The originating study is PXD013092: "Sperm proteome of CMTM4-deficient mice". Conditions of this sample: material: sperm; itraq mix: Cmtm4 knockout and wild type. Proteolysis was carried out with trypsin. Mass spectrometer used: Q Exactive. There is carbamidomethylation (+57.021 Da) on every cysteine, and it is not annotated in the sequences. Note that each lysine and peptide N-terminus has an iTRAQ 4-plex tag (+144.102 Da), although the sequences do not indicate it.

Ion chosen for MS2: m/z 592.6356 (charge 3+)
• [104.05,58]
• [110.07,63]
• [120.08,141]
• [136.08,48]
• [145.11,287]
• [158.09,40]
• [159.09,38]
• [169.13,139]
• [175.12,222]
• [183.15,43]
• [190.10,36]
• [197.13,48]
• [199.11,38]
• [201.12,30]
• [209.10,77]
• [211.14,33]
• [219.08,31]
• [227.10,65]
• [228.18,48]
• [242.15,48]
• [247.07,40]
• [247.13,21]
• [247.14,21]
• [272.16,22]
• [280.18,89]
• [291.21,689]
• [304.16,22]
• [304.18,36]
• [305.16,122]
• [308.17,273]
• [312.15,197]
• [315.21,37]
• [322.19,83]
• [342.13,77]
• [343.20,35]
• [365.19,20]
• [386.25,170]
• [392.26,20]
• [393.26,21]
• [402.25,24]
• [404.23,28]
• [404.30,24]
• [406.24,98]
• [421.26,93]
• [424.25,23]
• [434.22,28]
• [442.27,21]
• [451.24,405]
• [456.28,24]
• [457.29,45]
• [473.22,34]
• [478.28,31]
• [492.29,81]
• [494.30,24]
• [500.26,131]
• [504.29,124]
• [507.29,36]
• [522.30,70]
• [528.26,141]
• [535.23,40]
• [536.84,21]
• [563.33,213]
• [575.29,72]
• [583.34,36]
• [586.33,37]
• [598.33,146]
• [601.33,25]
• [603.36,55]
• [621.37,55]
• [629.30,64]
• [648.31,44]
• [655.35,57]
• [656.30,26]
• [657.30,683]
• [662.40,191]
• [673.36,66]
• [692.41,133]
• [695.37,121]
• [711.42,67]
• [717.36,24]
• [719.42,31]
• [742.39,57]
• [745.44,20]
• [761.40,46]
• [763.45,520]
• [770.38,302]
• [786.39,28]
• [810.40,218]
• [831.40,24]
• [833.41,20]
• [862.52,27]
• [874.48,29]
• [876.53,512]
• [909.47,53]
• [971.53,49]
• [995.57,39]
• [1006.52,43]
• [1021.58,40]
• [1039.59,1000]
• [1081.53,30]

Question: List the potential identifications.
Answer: YGYEIPVDMLCK, 99%

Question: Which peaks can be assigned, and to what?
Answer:
M immonium 104.05
Y immonium 136.08
whole tag 145.11
a1 280.18
y1 291.21
b1 308.17
PVD internal 312.15
b2 365.19
y2-NH3 434.22
y2 451.24
a3 500.26
b3 528.26
a4 629.30
b4 657.30
y4 695.37
a5 742.39
b5 770.38
y5 810.40
y6 909.47
y7 1006.52
b8 1081.53

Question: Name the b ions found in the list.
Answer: b1, b2, b3, b4, b5 and b8.